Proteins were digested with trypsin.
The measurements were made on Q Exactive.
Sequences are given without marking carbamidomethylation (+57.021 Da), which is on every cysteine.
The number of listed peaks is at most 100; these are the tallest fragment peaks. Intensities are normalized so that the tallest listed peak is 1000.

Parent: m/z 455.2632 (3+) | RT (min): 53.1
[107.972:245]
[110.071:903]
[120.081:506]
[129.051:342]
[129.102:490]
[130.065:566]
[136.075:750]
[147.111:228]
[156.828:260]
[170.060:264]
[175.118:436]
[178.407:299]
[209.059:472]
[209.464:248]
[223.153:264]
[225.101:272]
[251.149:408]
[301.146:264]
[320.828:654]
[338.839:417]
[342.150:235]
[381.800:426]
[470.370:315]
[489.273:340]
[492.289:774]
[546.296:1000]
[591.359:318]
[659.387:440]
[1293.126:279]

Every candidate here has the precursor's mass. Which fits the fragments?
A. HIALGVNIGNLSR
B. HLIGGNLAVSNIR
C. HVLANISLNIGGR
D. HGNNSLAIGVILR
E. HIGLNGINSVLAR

Which one? A, HIALGVNIGNLSR. Match counts for b and y ions: 7 for A, 4 for B, 1 for C, 1 for D and 3 for E.

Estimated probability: 99%
Fragment matches:
y1: 175.118
y4: 489.273
y5: 546.296
y6: 659.387
b2: 251.149
b5: 492.289
b6: 591.359
a2: 223.153
H immonium: 110.071